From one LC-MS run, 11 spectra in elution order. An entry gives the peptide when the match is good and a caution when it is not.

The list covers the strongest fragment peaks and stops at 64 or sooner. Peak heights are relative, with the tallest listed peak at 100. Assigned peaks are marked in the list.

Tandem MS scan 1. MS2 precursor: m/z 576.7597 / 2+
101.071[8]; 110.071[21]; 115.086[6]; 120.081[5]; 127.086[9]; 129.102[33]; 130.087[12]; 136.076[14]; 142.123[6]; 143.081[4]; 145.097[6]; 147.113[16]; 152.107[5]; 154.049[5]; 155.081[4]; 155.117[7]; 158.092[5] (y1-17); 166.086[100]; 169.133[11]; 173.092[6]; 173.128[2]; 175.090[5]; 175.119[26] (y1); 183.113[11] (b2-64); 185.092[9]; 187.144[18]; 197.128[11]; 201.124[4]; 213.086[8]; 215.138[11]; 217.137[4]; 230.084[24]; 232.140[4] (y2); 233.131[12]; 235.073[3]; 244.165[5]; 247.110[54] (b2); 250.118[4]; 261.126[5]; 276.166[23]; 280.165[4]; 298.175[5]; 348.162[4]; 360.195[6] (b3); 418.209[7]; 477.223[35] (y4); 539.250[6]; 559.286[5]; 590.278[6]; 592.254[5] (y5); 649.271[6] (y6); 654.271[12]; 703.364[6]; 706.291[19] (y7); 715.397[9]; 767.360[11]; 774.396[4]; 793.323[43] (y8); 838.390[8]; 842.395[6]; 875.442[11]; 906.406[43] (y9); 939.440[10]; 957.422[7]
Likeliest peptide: VM[Oxidation]ISGGN[Deamidated]NMGR (0.95)
Elemental formula: C44H77N15O17S2
Calculated mass: 1151.5063 Da
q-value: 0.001
Observed mass: 1151.505 Da

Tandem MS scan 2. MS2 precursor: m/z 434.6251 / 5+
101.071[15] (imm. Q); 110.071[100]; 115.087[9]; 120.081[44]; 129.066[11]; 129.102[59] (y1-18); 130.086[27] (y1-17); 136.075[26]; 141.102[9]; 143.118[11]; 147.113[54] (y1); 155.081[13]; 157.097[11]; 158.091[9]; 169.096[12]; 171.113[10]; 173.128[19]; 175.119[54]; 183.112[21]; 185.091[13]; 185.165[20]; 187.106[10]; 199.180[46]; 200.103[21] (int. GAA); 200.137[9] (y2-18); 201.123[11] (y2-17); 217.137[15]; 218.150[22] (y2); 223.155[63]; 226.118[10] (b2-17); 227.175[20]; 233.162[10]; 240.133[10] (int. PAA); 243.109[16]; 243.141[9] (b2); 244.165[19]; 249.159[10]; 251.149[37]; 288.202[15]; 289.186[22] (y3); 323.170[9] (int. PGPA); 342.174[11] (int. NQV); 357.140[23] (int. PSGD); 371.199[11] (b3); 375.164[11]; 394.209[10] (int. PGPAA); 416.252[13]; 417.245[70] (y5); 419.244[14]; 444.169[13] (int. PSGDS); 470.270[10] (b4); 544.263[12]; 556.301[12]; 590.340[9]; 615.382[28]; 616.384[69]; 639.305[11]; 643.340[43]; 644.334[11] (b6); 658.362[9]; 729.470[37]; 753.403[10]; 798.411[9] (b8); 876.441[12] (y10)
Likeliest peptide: KNQVSSPGPAASAPSGDSIGAAAK with an M+1 precursor (0.90)
Elemental formula: C90H150N28O34
Calculated mass: 2167.0869 Da
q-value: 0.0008
Observed mass: 2168.089 Da (M+1 peak)

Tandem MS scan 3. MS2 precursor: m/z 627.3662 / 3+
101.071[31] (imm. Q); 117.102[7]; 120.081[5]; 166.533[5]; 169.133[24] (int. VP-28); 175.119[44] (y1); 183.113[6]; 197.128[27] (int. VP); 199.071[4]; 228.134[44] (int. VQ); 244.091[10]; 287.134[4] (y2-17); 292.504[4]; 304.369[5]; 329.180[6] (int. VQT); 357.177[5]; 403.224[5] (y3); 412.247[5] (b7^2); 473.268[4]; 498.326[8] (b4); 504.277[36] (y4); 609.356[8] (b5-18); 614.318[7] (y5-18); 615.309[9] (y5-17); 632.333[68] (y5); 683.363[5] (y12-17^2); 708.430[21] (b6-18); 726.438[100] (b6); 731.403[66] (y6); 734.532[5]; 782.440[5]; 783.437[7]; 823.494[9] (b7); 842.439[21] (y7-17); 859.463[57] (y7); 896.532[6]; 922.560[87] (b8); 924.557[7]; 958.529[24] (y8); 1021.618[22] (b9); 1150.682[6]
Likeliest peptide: E[Methyl]VIK[Methyl]EVPVVQVQTVER (0.45); else E[Methyl]VIKE[Methyl]VPVVQVQTVER (0.25); else EVIK[Methyl]E[Methyl]VPVVQVQTVER (0.15)
Observed mass: 1879.077 Da

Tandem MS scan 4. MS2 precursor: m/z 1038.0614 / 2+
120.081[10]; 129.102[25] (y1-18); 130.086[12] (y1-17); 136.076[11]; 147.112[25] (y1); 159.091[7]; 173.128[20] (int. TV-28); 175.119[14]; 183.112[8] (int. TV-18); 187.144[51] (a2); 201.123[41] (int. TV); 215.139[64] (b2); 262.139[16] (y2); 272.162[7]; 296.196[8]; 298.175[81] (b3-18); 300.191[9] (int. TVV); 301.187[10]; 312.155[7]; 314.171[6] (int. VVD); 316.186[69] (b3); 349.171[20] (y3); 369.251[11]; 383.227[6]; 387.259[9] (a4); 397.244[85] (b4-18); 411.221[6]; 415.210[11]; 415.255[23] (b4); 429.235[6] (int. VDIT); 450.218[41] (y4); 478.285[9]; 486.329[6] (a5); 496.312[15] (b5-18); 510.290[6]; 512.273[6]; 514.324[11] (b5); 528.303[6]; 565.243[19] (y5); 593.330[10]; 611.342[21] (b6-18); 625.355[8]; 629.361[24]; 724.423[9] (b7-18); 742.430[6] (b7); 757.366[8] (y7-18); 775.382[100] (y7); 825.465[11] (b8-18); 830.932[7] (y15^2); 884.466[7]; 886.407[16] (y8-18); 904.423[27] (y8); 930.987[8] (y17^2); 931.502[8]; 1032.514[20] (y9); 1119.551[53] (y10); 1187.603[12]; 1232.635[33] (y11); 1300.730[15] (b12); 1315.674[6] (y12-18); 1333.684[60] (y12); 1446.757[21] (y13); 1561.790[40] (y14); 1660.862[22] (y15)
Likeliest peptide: TLTVVDITLSKEPLDTSDK (0.75)
Observed mass: 2074.108 Da

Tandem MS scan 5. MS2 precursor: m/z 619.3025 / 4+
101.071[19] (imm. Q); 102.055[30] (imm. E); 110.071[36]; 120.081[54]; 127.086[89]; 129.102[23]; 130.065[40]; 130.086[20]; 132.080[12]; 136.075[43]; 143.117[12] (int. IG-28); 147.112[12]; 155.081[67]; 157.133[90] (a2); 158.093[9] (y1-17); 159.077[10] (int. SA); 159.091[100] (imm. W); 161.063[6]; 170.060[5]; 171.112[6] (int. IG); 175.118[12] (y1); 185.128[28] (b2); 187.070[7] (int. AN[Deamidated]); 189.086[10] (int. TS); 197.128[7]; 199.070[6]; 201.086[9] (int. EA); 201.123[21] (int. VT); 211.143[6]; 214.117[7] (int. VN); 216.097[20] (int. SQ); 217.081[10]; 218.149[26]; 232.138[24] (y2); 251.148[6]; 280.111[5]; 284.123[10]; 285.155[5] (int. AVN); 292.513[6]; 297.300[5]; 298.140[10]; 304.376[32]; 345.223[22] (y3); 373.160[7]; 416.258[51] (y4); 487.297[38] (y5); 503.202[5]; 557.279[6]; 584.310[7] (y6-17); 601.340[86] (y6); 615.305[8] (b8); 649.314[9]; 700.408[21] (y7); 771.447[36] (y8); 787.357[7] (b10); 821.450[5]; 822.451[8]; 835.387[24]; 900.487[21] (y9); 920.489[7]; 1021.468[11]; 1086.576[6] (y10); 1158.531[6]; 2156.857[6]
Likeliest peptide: AIGSASGAN[Deamidated]GVTSQADWEAVNAALGR (0.90)
Elemental formula: C103H164N32O39
Calculated mass: 2473.1833 Da
Observed mass: 2473.181 Da

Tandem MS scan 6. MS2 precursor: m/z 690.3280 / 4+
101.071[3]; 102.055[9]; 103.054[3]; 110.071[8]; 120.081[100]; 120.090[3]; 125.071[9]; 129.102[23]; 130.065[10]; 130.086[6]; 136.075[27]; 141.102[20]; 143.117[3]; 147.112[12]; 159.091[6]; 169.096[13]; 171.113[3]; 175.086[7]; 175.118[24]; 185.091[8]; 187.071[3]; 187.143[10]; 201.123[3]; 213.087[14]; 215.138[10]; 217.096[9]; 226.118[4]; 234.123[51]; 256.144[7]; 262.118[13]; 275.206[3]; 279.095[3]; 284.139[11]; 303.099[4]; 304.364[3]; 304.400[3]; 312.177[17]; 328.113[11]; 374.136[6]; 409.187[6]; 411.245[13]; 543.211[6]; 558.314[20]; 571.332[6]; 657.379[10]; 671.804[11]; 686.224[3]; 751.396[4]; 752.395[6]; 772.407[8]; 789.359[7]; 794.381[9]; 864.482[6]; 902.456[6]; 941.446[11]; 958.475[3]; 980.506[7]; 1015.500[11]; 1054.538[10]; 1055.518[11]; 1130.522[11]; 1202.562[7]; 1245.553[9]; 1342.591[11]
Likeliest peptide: no peptide assigned
Observed mass: 2757.283 Da

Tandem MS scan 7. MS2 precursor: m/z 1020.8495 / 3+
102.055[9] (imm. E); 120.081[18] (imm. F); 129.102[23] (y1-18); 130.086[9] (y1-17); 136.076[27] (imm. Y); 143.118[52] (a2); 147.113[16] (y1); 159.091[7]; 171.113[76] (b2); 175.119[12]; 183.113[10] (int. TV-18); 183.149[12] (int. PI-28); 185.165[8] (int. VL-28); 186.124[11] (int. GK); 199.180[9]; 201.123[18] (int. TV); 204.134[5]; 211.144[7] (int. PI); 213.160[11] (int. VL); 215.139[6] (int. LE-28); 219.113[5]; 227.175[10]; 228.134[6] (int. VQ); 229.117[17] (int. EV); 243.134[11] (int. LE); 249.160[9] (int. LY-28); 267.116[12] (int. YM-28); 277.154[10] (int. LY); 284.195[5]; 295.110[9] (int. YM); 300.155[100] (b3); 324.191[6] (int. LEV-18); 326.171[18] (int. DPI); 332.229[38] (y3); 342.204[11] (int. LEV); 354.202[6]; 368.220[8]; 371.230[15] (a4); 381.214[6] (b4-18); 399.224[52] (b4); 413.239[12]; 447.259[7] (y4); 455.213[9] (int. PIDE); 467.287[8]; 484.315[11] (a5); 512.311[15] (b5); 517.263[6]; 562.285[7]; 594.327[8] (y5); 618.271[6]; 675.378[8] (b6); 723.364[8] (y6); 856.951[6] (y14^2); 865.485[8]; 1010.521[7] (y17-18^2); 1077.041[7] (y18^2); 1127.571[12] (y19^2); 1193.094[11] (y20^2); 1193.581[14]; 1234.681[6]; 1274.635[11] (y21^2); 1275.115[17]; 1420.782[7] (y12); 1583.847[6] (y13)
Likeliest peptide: GLEVLYMTDPIDEYTVQQLKEFDGKK with an M+1 precursor (0.99)
Elemental formula: C138H215N31O45S
Calculated mass: 3058.5209 Da
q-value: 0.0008
Observed mass: 3059.527 Da (M+1 peak)

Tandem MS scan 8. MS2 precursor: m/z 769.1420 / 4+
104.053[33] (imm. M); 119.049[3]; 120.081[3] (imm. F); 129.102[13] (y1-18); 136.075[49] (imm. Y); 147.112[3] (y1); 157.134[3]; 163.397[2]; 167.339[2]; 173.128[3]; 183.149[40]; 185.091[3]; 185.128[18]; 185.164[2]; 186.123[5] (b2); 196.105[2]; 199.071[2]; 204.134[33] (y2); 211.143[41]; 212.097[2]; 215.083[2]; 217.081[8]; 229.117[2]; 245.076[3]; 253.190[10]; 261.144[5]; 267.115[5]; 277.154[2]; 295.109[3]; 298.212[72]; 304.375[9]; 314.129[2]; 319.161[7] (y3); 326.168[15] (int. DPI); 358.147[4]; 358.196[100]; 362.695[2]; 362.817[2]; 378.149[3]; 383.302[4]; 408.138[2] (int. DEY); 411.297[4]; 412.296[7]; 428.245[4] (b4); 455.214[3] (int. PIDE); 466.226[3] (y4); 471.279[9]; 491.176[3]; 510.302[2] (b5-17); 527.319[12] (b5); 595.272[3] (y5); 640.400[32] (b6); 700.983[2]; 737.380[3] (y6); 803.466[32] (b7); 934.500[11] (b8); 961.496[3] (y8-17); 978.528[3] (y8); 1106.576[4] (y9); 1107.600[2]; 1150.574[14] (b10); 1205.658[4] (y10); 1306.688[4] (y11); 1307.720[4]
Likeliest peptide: KGLEVLYMTDPIDEYTVQQLK[Methyl]EFDGK (0.85); else KGLEVLYMTDPIDEYTVQQLKE[Methyl]FDGK (0.05)
Elemental formula: C139H217N31O45S
Calculated mass: 3072.5366 Da
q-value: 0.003
Observed mass: 3072.539 Da

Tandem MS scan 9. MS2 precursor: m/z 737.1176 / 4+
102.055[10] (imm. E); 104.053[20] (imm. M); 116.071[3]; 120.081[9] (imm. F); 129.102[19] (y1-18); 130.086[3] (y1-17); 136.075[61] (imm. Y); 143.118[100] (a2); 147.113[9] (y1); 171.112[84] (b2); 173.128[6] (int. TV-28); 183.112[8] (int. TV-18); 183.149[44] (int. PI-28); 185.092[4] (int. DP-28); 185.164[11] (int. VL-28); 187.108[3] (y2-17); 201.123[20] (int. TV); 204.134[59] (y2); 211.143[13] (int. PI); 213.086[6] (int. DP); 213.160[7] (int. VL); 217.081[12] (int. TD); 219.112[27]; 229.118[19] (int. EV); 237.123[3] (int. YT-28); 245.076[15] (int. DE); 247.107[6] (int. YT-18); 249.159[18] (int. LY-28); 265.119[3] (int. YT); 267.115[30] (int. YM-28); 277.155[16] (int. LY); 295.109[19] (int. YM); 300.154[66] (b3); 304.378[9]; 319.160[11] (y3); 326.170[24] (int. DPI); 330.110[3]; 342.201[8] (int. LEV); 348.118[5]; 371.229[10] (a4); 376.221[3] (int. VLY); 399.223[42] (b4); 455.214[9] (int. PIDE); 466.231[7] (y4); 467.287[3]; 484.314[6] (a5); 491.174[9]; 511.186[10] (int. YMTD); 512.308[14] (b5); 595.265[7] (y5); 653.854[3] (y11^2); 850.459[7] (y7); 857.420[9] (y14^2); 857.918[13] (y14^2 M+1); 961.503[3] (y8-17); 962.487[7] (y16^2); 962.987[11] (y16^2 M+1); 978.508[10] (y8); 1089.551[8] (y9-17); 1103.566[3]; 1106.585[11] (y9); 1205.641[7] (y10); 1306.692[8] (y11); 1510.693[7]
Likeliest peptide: GLEVLYMTDPIDEYTVQQLK[Methyl]EFDGK (0.80); else GLEVLYMTDPIDEYTVQQLKE[Methyl]FDGK (0.10)
Observed mass: 2944.441 Da

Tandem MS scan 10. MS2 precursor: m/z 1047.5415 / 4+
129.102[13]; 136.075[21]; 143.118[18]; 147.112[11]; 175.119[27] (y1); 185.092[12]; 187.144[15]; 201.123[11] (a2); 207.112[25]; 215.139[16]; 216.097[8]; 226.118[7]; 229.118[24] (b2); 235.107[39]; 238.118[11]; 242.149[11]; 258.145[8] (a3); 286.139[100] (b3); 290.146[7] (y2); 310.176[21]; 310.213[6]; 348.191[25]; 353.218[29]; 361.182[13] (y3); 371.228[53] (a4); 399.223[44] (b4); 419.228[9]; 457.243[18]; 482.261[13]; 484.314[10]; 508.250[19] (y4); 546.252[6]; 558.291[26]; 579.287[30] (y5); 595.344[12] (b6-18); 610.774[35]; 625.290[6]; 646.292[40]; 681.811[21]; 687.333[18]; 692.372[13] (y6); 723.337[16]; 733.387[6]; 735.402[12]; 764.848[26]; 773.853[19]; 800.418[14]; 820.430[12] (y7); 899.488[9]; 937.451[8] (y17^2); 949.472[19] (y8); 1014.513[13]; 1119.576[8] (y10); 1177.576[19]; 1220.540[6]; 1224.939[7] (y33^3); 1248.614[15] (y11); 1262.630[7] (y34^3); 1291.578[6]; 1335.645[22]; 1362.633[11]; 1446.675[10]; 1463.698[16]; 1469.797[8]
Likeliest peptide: LDGILTLVDAAHIIQHLDDEKPEGVENEAVEQIAFADR with an M+3 precursor (0.85)
Elemental formula: C183H291N49O63
Calculated mass: 4183.1073 Da
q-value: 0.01
Observed mass: 4186.137 Da (M+3 peak)

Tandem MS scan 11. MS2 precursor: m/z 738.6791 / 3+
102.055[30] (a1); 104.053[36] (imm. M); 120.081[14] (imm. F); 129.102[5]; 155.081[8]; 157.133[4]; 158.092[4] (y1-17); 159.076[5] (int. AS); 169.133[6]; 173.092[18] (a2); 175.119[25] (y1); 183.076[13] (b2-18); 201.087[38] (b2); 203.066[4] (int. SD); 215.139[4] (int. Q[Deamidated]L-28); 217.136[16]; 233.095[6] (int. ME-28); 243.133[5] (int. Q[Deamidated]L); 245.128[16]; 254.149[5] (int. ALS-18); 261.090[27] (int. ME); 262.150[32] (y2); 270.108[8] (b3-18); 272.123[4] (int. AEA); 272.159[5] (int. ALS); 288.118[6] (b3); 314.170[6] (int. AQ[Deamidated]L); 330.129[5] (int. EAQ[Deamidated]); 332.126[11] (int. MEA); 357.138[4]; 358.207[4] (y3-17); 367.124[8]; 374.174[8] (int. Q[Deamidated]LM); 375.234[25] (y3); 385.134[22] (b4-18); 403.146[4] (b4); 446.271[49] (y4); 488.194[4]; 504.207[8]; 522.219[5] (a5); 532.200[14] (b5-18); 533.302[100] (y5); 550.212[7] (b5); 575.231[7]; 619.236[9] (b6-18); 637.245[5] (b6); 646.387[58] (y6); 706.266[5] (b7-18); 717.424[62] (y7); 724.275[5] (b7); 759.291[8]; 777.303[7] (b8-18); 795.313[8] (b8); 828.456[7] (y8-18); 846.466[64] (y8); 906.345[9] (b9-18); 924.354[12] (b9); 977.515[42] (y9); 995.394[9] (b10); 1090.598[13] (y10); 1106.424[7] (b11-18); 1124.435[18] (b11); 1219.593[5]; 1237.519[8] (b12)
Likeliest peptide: EASDFSSAEAQ[Deamidated]LMEALSALSR (0.90)
Elemental formula: C92H148N24O37S
Calculated mass: 2213.0158 Da
Observed mass: 2213.015 Da

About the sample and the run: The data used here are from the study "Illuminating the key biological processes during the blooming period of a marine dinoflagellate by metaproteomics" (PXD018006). Sampled organism(s): Prorocentrum donghaiense. Peptides were generated by digestion with trypsin. Which instrument and fragmentation? Q Exactive HF and HCD.